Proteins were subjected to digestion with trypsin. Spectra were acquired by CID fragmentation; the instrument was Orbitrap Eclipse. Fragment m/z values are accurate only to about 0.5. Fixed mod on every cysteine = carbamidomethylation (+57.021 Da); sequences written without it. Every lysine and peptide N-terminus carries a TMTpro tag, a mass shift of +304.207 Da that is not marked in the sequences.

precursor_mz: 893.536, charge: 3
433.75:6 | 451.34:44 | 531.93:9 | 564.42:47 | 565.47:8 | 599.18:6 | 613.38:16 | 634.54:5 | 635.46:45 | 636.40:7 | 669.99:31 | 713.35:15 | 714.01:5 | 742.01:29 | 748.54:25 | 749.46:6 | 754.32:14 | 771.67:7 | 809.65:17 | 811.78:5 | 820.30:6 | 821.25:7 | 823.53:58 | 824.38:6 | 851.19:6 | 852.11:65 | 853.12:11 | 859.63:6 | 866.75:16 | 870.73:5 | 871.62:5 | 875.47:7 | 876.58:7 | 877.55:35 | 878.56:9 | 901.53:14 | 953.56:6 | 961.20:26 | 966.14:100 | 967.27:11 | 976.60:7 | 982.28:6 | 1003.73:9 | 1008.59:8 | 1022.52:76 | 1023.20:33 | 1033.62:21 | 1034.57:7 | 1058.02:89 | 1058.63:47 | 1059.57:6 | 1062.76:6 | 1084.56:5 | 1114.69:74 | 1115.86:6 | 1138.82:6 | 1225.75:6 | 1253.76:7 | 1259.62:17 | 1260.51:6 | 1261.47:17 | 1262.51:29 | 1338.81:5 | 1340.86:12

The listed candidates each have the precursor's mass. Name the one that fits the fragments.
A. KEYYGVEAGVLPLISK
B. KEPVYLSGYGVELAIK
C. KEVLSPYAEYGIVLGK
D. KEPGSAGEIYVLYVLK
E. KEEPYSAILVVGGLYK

Final answer: B, KEPVYLSGYGVELAIK. Ion matches (b and y): 6 for A, 27 for B, 8 for C, 9 for D and 6 for E.

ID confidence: firm
Fragment matches: 966.14 is b12^2, 1058.02 is b14^2, 1022.52 is b13^2, 1114.69 is b15^2, 852.11 is b10^2, 823.53 is b9^2, 564.42 is y2, 635.46 is y3, 451.34 is y1, 877.55 is y5, 669.99 is b6^2, 742.01 is b8^2, 748.54 is y4, 1033.62 is y7, 613.38 is b5^2, 713.35 is b7^2, 901.53 is b11^2, 1340.86 is y10, 531.93 is b4^2, 878.56 is y5 iso1, 565.47 is y2 iso1, 1253.76 is y9, 976.60 is y6, 636.40 is y3 iso1, 1034.57 is y7 iso1, 1225.75 is b5, 433.75 is b2^2, 859.63 is y5-H2O, 1062.76 is b4, 749.46 is y4 iso1, 1338.81 is b6